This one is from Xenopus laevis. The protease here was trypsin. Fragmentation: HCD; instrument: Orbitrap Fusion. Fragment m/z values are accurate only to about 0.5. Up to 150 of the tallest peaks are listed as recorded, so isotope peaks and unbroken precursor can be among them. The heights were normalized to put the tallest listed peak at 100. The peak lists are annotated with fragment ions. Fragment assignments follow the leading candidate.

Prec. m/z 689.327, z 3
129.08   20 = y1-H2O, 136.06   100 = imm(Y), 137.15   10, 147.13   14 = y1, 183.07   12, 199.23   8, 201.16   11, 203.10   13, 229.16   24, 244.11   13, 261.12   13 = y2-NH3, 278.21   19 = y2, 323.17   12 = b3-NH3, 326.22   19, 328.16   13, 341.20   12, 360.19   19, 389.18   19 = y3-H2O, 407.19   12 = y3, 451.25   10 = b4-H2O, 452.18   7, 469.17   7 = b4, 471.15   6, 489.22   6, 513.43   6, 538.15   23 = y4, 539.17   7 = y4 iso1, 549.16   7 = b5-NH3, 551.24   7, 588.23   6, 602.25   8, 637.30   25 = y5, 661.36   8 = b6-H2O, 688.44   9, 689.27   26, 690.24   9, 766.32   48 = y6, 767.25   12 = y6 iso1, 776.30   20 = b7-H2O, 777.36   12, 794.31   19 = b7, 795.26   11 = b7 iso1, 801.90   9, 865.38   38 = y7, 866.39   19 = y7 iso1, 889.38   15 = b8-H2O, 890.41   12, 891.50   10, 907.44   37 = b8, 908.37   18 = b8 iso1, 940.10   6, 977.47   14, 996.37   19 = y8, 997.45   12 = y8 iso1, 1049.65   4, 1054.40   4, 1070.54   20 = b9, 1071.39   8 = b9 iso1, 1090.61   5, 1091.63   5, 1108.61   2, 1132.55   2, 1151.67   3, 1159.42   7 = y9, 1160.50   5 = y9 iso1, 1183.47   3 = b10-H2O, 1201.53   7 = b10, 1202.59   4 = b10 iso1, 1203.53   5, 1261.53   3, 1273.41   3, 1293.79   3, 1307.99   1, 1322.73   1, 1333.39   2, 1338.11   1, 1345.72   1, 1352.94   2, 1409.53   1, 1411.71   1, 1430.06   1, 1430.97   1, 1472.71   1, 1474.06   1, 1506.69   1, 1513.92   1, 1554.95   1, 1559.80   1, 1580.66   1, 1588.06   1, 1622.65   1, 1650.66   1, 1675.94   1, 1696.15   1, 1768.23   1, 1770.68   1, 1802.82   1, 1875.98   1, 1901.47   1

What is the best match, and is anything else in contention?
QPNEPIDLYMVEVMEMK, secure, 99%

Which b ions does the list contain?
b4, b7, b8, b9 and b10.